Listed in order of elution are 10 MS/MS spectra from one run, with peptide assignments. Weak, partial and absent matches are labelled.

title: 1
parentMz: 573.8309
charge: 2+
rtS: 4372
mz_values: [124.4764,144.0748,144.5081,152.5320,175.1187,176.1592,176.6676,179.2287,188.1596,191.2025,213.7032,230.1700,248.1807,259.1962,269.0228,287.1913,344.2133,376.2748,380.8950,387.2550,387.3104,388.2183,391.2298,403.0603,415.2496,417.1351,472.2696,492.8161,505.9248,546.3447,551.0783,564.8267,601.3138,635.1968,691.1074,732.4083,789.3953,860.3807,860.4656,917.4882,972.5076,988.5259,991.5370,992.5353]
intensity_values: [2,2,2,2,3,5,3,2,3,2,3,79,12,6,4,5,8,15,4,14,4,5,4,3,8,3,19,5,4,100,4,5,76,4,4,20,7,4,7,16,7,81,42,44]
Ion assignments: 376.27 y1 | 546.34 y3 | 732.41 y5 | 860.47 y7 | 287.19 b1 | 344.21 b2 | 415.25 b3 | 472.27 b4 | 601.31 b5 | 259.20 a1 | 387.26 a3 | 564.83 prec-H2O^2 | 230.17 whole tag
Peptide: [TMT6plex]-GGAGEP[Oxidation]GK[TMT6plex]
Estimated confidence: 75%
Alternative assignments: other (prob. 25%)

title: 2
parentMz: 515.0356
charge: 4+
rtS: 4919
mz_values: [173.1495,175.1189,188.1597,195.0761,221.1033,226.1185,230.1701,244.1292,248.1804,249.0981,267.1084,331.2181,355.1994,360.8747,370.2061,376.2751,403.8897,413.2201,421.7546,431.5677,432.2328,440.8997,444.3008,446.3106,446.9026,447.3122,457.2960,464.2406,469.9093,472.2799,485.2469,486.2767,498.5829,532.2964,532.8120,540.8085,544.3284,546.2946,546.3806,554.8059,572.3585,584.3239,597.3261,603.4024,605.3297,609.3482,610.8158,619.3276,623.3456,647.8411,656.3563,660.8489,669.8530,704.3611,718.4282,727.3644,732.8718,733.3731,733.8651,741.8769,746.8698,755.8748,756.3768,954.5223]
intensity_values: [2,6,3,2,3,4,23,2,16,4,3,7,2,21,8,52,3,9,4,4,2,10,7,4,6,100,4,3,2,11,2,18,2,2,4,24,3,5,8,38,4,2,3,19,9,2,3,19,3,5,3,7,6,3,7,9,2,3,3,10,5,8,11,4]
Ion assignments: 376.28 y1 | 447.31 y2 | 546.38 y3 | 603.40 y4 | 718.43 y5 | 432.23 y13^4 | 331.22 b1 | 444.30 b2 | 572.36 b3 | 421.75 b5^2 | 486.28 b6^2 | 554.81 b7^2 | 370.21 b7^3 | 619.33 b8^2 | 413.22 b8^3 | 669.85 b9^2 | 446.90 b9^3 | 727.36 b10^2 | 485.25 b10^3 | 755.87 b11^2 | 954.52 b6-NH3 | 546.29 b7-NH3^2 | 610.82 b8-NH3^2 | 660.85 b9-H2O^2 | 746.87 b11-H2O^2 | 249.10 internal EH-H2O | 267.11 internal EH | 230.17 whole tag | 756.38 b11^2 iso1
Peptide: [TMT6plex]-TLQNREHETN[Deamidated]GVAK[TMT6plex] selected as M+1
Estimated confidence: 90%
Mods: a TMT 6/10/11-plex tag on the N-terminus, deamidation on N10 and a TMT 6/10/11-plex tag on K14
Protein: Signal transducer and activator of transcription 1-alpha/beta (STAT1, P42224)
Position in protein: 176-189
Taxon: Homo sapiens

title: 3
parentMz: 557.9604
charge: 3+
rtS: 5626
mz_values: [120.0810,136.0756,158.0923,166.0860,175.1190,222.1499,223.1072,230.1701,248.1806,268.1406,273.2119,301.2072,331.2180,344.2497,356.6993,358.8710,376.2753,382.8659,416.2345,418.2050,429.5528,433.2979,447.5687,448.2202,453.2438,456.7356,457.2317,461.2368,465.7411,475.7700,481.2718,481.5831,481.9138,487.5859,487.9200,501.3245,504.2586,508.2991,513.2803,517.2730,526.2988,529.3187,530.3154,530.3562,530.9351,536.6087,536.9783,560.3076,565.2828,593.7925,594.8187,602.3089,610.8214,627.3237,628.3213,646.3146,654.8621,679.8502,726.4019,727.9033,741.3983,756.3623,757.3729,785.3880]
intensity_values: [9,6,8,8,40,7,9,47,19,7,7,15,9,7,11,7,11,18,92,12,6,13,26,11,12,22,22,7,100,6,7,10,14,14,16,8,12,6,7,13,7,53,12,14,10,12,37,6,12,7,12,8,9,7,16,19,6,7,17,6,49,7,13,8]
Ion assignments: 175.12 y1 | 418.21 y3 | 517.27 y4 | 646.31 y5 | 465.74 y7^2 | 628.32 y10^2 | 301.21 b1 | 416.23 b2 | 529.32 b3 | 741.40 b5 | 513.28 b7^2 | 158.09 y1-NH3 | 785.39 y6-NH3 | 456.74 y7-H2O^2 | 457.23 y7-NH3^2 | 273.21 a1 | 501.32 a3 | 230.17 whole tag
Peptide: [TMT6plex]-ADLPDQREVNER selected as M+1
Estimated confidence: 99%
Mods: a TMT 6/10/11-plex tag on the N-terminus
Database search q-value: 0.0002
Protein: Ras-related protein Rab-27B (RAB27B, O00194)
Position in protein: 135-146
Taxon: Homo sapiens

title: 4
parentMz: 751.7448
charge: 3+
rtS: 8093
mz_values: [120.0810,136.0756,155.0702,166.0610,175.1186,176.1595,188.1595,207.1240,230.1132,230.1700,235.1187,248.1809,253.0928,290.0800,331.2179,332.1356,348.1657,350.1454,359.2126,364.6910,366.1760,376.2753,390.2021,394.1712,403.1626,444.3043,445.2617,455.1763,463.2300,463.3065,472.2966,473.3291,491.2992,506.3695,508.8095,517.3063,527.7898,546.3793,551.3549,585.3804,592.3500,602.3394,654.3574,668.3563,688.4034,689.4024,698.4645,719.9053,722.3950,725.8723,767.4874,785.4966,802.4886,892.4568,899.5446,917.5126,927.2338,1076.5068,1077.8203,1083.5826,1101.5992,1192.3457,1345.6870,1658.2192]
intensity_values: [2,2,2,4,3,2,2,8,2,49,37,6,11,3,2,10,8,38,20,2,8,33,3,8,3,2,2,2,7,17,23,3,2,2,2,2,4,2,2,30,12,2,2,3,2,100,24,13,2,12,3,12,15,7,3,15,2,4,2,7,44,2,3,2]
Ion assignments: 376.28 y1 | 463.31 y2 | 592.35 y3 | 689.40 y4 | 802.49 y5 | 917.51 y6 | 527.79 y7^2 | 359.21 b1 | 472.30 b2 | 585.38 b3 | 698.46 b4 | 785.50 b5 | 899.54 b6 | 1101.60 b8 | 668.36 b10^2 | 725.87 b11^2 | 767.49 b5-H2O | 1083.58 b8-H2O | 331.22 a1 | 444.30 a2 | 207.12 internal PH-CO | 235.12 internal PH | 253.09 internal HD | 350.15 internal DPH | 366.18 internal HDI | 463.23 internal PHDI | 230.17 whole tag
Peptide: [TMT6plex]-EILLSNSDPHDIPESK[TMT6plex] selected as M+1
Estimated confidence: 99%
Mods: a TMT 6/10/11-plex tag on the N-terminus and a TMT 6/10/11-plex tag on K16
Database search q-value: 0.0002
Protein: A-kinase anchor protein 9 (AKAP9, Q99996)
Position in protein: 1527-1542
Taxon: Homo sapiens

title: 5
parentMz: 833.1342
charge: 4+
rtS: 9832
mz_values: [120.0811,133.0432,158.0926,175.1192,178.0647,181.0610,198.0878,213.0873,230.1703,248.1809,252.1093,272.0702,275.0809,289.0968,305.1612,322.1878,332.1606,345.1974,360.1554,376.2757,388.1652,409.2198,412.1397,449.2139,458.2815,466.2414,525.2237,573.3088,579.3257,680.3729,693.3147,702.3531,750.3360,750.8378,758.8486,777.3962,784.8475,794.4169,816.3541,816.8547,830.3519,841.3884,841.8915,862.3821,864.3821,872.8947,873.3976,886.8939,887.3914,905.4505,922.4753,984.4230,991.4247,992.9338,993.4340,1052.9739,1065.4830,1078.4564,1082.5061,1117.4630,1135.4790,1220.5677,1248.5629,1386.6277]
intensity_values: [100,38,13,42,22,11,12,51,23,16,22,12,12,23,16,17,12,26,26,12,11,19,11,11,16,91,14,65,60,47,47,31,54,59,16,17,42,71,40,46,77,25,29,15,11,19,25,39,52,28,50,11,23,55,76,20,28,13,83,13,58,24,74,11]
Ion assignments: 175.12 y1 | 322.19 y2 | 409.22 y3 | 466.24 y4 | 579.33 y5 | 680.37 y6 | 794.42 y7 | 922.48 y8 | 1082.51 y9 | 345.20 b1 | 458.28 b2 | 573.31 b3 | 702.35 b4 | 862.38 b5 | 991.42 b6 | 1078.46 b7 | 1135.48 b8 | 1248.56 b9 | 693.31 b10^2 | 750.34 b11^2 | 830.35 b12^2 | 886.89 b13^2 | 992.93 b15^2 | 158.09 y1-NH3 | 305.16 y2-NH3 | 449.21 y4-NH3 | 777.40 y7-NH3 | 905.45 y8-NH3 | 1065.48 y9-NH3 | 1117.46 b8-H2O | 984.42 b15-NH3^2 | 1220.57 a9 | 213.09 internal PD | 252.11 internal HN | 275.08 internal NC[Carbamidomethyl] | 289.10 internal C[Carbamidomethyl]Q | 360.16 internal PDF | 388.17 internal NC[Carbamidomethyl]L | 412.14 internal HNC[Carbamidomethyl] | 525.22 internal IHNC[Carbamidomethyl] | 120.08 imm F | 133.04 imm C(cam) | 230.17 whole tag | 750.84 b11^2 iso1 | 887.39 b13^2 iso1 | 993.43 b15^2 iso1
Peptide: [TMT6plex]-DIDEC[Carbamidomethyl]ESGIHNC[Carbamidomethyl]LPDFIC[Carbamidomethyl]QNTLGSFR selected as M+3
Estimated confidence: 99%
Mods: a TMT 6/10/11-plex tag on the N-terminus, carbamidomethylation on C5, carbamidomethylation on C12 and carbamidomethylation on C18
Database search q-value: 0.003
Protein: Fibulin-1 (FBLN1, P23142)
Position in protein: 262-287
Taxon: Homo sapiens

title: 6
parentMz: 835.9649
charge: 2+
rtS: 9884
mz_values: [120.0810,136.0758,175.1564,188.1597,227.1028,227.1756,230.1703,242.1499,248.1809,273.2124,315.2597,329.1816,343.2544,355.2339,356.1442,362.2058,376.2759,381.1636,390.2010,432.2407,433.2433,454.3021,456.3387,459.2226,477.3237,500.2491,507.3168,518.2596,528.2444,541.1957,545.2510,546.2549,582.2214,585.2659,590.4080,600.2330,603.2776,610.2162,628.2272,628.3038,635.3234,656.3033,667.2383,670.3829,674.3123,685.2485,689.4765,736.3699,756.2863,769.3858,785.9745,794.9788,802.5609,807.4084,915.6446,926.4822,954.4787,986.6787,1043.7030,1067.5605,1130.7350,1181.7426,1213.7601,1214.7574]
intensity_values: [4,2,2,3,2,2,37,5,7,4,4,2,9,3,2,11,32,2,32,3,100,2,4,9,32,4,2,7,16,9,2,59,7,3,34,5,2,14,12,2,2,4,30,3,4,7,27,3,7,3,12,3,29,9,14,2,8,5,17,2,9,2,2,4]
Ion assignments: 376.28 y1 | 477.32 y2 | 590.41 y3 | 689.48 y4 | 802.56 y5 | 915.64 y6 | 986.68 y7 | 1043.70 y8 | 1130.74 y9 | 390.20 b1 | 541.20 b2 | 628.23 b3 | 685.25 b4 | 756.29 b5 | 610.22 b3-H2O | 667.24 b4-H2O | 362.21 a1 | 600.23 a3 | 227.18 internal II | 242.15 internal GAI | 329.18 internal SGAI | 355.23 internal GAII | 230.17 whole tag
Peptide: [TMT6plex]-C[Carbamidomethyl]C[Trioxidation]SGAIIVLTK[TMT6plex]
Estimated confidence: 90%
Mods: a TMT 6/10/11-plex tag on the N-terminus, carbamidomethylation on C1, trioxidation on C2 and a TMT 6/10/11-plex tag on K11
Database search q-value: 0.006
Protein: Pyruvate kinase PKM (PKM, P14618)
Position in protein: 423-433
Taxon: Homo sapiens

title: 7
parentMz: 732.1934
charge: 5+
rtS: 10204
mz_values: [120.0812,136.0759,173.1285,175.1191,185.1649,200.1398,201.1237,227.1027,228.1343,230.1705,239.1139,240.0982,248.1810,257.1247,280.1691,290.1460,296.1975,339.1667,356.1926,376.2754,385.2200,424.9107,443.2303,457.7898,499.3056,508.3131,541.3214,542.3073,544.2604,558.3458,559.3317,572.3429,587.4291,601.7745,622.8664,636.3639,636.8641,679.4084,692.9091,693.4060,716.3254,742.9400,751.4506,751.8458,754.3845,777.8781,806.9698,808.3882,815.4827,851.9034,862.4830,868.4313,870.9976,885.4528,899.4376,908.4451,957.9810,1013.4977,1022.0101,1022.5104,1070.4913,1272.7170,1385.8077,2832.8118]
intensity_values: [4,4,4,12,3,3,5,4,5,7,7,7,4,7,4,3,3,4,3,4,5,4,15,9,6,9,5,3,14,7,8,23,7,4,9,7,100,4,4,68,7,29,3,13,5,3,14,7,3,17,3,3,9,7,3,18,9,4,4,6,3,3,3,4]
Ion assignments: 175.12 y1 | 290.15 y2 | 559.33 y4 | 280.17 y4^2 | 885.45 y7 | 443.23 y7^2 | 544.26 y9^2 | 601.77 y10^2 | 716.33 y12^2 | 751.85 y13^2 | 808.39 y14^2 | 851.90 y15^2 | 908.45 y16^2 | 957.98 y17^2 | 1022.01 y18^2 | 587.43 b1 | 457.79 b4^2 | 508.31 b5^2 | 572.34 b6^2 | 1272.72 b7 | 636.86 b7^2 | 1385.81 b8 | 693.41 b8^2 | 742.94 b9^2 | 806.97 b10^2 | 871.00 b11^2 | 541.32 y4-H2O | 542.31 y4-NH3 | 754.38 y6-NH3 | 868.43 y7-NH3 | 1070.49 y9-NH3 | 899.44 y16-H2O^2 | 1013.50 y18-NH3^2 | 499.31 b5-H2O^2 | 862.48 b11-NH3^2 | 173.13 internal LS-CO | 200.14 internal VQ-CO | 201.12 internal LS | 228.13 internal VQ | 257.12 internal QQ | 356.19 internal VQQ | 385.22 internal DLR | 230.17 whole tag | 1022.51 y18^2 iso1
Peptide: [TMT6plex]-K[TMT6plex]PTETQELVQQVLSLATQDSDNPDLRDR selected as M+2
Estimated confidence: 99%
Mods: a TMT 6/10/11-plex tag on the N-terminus and a TMT 6/10/11-plex tag on K1
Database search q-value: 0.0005
Protein: AP-1 complex subunit beta-1 (AP1B1, Q10567)
Position in protein: 495-522
Taxon: Homo sapiens

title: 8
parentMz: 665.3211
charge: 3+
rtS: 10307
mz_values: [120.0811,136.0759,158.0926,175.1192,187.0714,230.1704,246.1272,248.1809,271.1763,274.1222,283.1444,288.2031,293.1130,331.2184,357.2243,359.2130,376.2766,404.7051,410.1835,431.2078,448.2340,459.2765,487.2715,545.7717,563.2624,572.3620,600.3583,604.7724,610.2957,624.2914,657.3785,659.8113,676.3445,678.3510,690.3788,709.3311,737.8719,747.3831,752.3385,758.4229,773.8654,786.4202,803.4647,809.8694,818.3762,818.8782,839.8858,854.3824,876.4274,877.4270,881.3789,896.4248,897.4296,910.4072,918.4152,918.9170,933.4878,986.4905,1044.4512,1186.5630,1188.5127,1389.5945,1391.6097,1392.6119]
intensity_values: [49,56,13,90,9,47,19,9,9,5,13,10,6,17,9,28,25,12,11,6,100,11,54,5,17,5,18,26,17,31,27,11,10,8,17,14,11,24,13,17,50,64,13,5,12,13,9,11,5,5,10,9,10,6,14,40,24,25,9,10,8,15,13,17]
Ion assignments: 175.12 y1 | 288.20 y2 | 448.23 y3 | 563.26 y4 | 676.34 y5 | 747.38 y6 | 604.77 y9^2 | 818.38 y13^2 | 359.21 b1 | 487.27 b2 | 600.36 b3 | 657.38 b4 | 786.42 b5 | 933.49 b6 | 158.09 y1-NH3 | 271.18 y2-NH3 | 431.21 y3-NH3 | 881.38 y7-NH3 | 1044.45 y8-NH3 | 809.87 y13-NH3^2 | 331.22 a1 | 459.28 a2 | 572.36 a3 | 758.42 a5 | 187.07 internal GE | 246.13 internal C[Carbamidomethyl]L-CO | 274.12 internal C[Carbamidomethyl]L | 120.08 imm F | 136.08 imm Y | 230.17 whole tag | 818.88 y13^2 iso1
Peptide: [TMT6plex]-EQLGEFYEALDC[Carbamidomethyl]LR plus a sodium ion in place of a proton (+21.982 Da), site not determined
Estimated confidence: 90%
Protein: Alpha-1-acid glycoprotein 1 (ORM1, P02763)
Position in protein: 154-167
Taxon: Homo sapiens

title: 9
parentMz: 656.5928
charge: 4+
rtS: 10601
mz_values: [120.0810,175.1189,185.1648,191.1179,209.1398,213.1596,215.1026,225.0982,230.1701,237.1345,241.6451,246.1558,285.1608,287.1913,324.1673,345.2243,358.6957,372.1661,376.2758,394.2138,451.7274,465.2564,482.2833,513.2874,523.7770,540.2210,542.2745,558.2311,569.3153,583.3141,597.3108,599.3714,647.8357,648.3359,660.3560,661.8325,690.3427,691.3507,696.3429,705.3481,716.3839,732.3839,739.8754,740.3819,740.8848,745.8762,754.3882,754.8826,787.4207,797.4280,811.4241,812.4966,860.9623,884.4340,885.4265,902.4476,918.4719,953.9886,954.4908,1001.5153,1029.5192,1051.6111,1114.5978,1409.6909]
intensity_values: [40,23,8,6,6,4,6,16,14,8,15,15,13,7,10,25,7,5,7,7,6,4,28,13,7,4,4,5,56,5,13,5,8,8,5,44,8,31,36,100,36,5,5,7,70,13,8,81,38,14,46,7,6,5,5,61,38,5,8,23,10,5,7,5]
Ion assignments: 175.12 y1 | 246.16 y2 | 345.22 y3 | 482.28 y4 | 241.65 y4^2 | 569.32 y5 | 285.16 y5^2 | 716.38 y6 | 358.70 y6^2 | 787.42 y7 | 394.21 y7^2 | 902.45 y8 | 451.73 y8^2 | 1001.52 y9 | 1114.60 y10 | 287.19 b1 | 513.29 b3 | 660.36 b4 | 523.78 b7^2 | 597.31 b8^2 | 661.83 b9^2 | 1409.69 b10 | 705.35 b10^2 | 754.88 b11^2 | 811.42 b12^2 | 860.96 b13^2 | 918.47 b14^2 | 953.99 b15^2 | 465.26 y4-NH3 | 884.43 y8-H2O | 885.43 y8-NH3 | 1029.52 b7-NH3 | 696.34 b10-H2O^2 | 745.88 b11-H2O^2 | 185.16 internal VL-CO | 209.14 internal HV-CO | 213.16 internal VL | 215.10 internal VD | 225.10 internal SH | 237.13 internal HV | 324.17 internal SHV | 372.17 internal FSH | 120.08 imm F | 230.17 whole tag | 954.49 b15^2 iso1
Peptide: [TMT6plex]-GPEFTREFESVLVDAFSHVAR selected as M+1
Estimated confidence: 99%
Mods: a TMT 6/10/11-plex tag on the N-terminus
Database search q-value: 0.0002
Protein: Regulation of nuclear pre-mRNA domain-containing protein 1B (RPRD1B, Q9NQG5)
Position in protein: 74-94
Taxon: Homo sapiens

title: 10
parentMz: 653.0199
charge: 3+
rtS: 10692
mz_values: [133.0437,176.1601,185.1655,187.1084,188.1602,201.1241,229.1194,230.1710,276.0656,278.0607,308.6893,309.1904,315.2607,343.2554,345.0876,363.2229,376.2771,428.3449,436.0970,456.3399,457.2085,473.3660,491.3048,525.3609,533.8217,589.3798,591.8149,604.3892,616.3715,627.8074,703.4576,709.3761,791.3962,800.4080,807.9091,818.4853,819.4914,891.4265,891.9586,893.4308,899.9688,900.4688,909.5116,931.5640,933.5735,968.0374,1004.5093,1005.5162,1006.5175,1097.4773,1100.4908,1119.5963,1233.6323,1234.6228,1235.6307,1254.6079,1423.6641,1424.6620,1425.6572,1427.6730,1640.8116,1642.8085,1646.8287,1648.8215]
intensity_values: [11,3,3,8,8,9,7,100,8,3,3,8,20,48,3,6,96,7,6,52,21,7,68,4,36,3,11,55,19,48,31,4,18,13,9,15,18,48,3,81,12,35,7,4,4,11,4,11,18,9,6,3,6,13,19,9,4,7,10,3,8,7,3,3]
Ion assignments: no assignments
Peptide: none found

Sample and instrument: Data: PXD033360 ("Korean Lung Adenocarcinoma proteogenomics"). The sample under study is from Homo sapiens. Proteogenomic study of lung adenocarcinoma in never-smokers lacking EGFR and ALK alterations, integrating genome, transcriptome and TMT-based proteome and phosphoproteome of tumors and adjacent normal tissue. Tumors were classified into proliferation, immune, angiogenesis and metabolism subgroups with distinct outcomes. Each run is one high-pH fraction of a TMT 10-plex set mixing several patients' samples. Experimental condition: material: lung tissue; clinical group: never-smoker lung adenocarcinoma without EGFR or ALK alteration; extract: tryptic peptides, high-pH reversed-phase fraction, global proteome; fraction: 7. Protease for the digest: trypsin. Precursors were fragmented using HCD; instrument: Q Exactive.